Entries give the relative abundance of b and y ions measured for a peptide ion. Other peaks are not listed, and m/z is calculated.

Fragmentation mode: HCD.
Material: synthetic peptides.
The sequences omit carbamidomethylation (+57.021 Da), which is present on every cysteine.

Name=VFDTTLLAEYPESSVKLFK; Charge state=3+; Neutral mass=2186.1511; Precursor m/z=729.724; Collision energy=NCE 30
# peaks
- 147.113   11 <y1>
- 247.144   38 <b2>
- 294.181   12 <y2>
- 362.171   22 <b3>
- 404.750   2 <y7^2>
- 407.265   8 <y3>
- 463.219   7 <b4>
- 517.798   58 <y9^2>
- 535.360   13 <y4>
- 564.266   4 <b5>
- 599.329   26 <y10^2>
- 634.429   3 <y5>
- 663.851   8 <y11^2>
- 677.350   7 <b6>
- 699.369   22 <y12^2>
- 721.461   4 <y6>
- 755.911   22 <y13^2>
- 790.435   5 <b7>
- 808.493   15 <y7>
- 812.453   12 <y14^2>
- 861.472   2 <b8>
- 862.977   11 <y15^2>
- 913.501   7 <y16^2>
- 937.535   8 <y8>
- 971.014   22 <y17^2>
- 990.514   2 <b9>
- 1034.588   100 <y9>
- 1044.549   10 <y18^2>
- 1197.651   31 <y10>
- 1326.694   21 <y11>
- 1397.731   30 <y12>
- 1510.815   12 <y13>
END

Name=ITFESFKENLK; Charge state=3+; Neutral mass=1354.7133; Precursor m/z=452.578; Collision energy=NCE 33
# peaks
- 147.113   47 <y1>
- 215.139   27 <b2>
- 260.197   14 <y2>
- 374.240   21 <y3>
- 389.727   5 <y6^2>
- 433.243   32 <y7^2>
- 497.764   34 <y8^2>
- 503.282   23 <y4>
- 571.298   92 <y9^2>
- 621.822   100 <y10^2>
- 631.377   33 <y5>
- 778.446   29 <y6>
- 865.478   84 <y7>
- 994.520   72 <y8>
END

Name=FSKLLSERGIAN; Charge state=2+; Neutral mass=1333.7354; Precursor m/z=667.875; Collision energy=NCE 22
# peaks
- 133.061   9 <y1>
- 204.098   15 <y2>
- 235.108   4 <b2>
- 363.203   20 <b3>
- 374.203   3 <y4>
- 476.287   30 <b4>
- 509.788   2 <b9^2>
- 530.305   7 <y5>
- 550.825   44 <y10^2>
- 566.330   48 <b10^2>
- 589.371   28 <b5>
- 594.341   17 <y11^2>
- 601.848   100 <b11^2>
- 676.403   6 <b6>
- 746.379   45 <y7>
- 805.445   2 <b7>
- 859.463   41 <y8>
- 961.547   3 <b8>
- 972.547   29 <y9>
- 1100.642   2 <y10>
- 1131.652   9 <b10>
END

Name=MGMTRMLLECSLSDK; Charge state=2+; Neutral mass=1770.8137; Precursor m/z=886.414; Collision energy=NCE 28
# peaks
- 147.113   60 <y1>
- 262.140   62 <y2>
- 349.172   100 <y3>
- 462.256   25 <y4>
- 549.288   24 <y5>
- 577.258   15 <b5>
- 709.319   57 <y6>
- 755.848   14 <b13^2>
- 792.383   14 <y13^2>
- 821.383   38 <b7>
- 838.361   36 <y7>
- 934.467   50 <b8>
- 951.445   36 <y8>
- 1063.510   67 <b9>
- 1064.529   52 <y9>
- 1195.570   18 <y10>
- 1223.540   15 <b10>
- 1310.572   32 <b11>
- 1423.656   39 <b12>
- 1510.688   39 <b13>
- 1625.715   28 <b14>
END

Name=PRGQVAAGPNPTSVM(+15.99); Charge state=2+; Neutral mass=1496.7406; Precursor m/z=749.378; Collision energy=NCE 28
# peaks
- 166.053   64 <y1>
- 254.161   7 <b2>
- 265.122   37 <y2>
- 311.183   1 <b3>
- 352.154   17 <y3>
- 369.206   1 <b8^2>
- 417.733   1 <b9^2>
- 439.241   5 <b4>
- 453.201   2 <y4>
- 474.754   16 <b10^2>
- 523.281   9 <b11^2>
- 538.310   17 <b5>
- 550.254   67 <y5>
- 573.804   15 <b12^2>
- 609.347   26 <b6>
- 617.320   16 <b13^2>
- 664.297   2 <y6>
- 666.855   6 <b14^2>
- 680.384   43 <b7>
- 737.405   25 <b8>
- 761.350   8 <y7>
- 818.371   16 <y8>
- 834.458   2 <b9>
- 889.408   8 <y9>
- 948.501   100 <b10>
- 960.445   5 <y10>
- 1045.554   1 <b11>
- 1146.601   20 <b12>
- 1233.633   11 <b13>
- 1244.594   1 <y13>
- 1332.702   10 <b14>
END

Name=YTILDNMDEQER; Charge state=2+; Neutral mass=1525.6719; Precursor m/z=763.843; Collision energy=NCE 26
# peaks
- 175.119   7 <y1>
- 265.118   37 <b2>
- 304.162   9 <y2>
- 378.202   17 <b3>
- 432.220   8 <y3>
- 491.286   7 <b4>
- 561.263   11 <y4>
- 606.313   5 <b5>
- 631.788   18 <y10^2>
- 676.290   27 <y5>
- 682.312   3 <y11^2>
- 807.330   21 <y6>
- 921.373   41 <y7>
- 1036.400   99 <y8>
- 1149.484   100 <y9>
- 1262.568   36 <y10>
- 1363.616   4 <y11>
END

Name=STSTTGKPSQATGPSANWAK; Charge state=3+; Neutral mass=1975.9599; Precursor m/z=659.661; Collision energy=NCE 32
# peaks
- 147.113   17 <y1>
- 189.087   77 <b2>
- 218.150   14 <y2>
- 387.201   63 <y7^2>
- 404.229   17 <y3>
- 415.711   17 <y8^2>
- 466.235   5 <y9^2>
- 478.214   3 <b5>
- 488.241   3 <b10^2>
- 518.272   16 <y4>
- 523.759   4 <b11^2>
- 565.783   2 <y11^2>
- 574.283   2 <b12^2>
- 589.309   18 <y5>
- 657.826   24 <y13^2>
- 663.331   6 <b7>
- 676.341   36 <y6>
- 721.873   9 <y14^2>
- 750.384   23 <y15^2>
- 773.394   93 <y7>
- 787.376   8 <b17^2>
- 800.908   32 <y16^2>
- 830.416   100 <y8>
- 847.416   4 <b9>
- 851.431   25 <y17^2>
- 894.947   71 <y18^2>
- 931.463   57 <y9>
- 945.471   3 <y19^2>
- 975.474   10 <b10>
- 1002.500   31 <y10>
- 1046.511   8 <b11>
- 1130.559   6 <y11>
- 1147.559   5 <b12>
- 1204.580   5 <b13>
- 1217.591   4 <y12>
- 1314.644   66 <y13>
END

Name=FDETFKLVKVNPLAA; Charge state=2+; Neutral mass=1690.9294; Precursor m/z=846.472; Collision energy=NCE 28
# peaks
- 263.103   23 <b2>
- 371.229   64 <y4>
- 392.145   21 <b3>
- 485.272   21 <y5>
- 493.193   21 <b4>
- 640.261   20 <b5>
- 650.903   11 <y12^2>
- 661.361   15 <b11^2>
- 709.888   22 <b12^2>
- 712.435   32 <y7>
- 715.424   40 <y13^2>
- 766.430   75 <b13^2>
- 768.356   13 <b6>
- 801.948   100 <b14^2>
- 811.504   24 <y8>
- 881.440   42 <b7>
- 924.588   33 <y9>
- 980.509   64 <b8>
- 1052.683   27 <y10>
- 1199.751   15 <y11>
- 1207.672   26 <b10>
- 1321.715   48 <b11>
END